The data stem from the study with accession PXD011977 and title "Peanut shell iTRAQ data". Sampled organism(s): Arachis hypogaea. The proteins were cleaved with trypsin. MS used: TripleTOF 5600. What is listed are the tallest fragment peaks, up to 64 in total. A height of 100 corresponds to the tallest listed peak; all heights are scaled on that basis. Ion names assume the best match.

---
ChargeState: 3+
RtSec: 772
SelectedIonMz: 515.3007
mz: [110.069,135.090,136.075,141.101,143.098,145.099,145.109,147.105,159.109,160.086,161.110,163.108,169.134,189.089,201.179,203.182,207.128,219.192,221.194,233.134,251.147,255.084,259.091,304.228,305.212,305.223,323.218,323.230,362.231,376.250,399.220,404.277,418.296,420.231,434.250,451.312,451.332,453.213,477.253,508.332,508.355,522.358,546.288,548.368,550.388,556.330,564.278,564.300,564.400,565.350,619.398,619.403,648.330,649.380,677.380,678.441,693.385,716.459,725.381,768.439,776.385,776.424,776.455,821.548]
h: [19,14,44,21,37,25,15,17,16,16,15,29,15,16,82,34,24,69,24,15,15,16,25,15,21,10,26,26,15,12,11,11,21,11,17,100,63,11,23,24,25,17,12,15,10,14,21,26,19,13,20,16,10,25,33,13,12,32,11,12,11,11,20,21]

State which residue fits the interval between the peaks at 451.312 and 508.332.
The spacing comes out at 57.020. That corresponds to glycine (G), residue mass 57.021.

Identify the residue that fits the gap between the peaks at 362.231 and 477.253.
Between the peaks lies a gap of 115.022, matching aspartate (D), for which the residue mass is 115.027.

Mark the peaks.
451.312  y1
508.332  y2
768.439  y4
362.231  b1
477.253  b2
564.300  b3
677.380  b4
776.455  b5
546.288  b3-18
649.380  a4
305.212  tag ion

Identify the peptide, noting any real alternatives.
[iTRAQ8plex]-GDSIVLM[Oxidation]GK[iTRAQ8plex]
How sure: near certain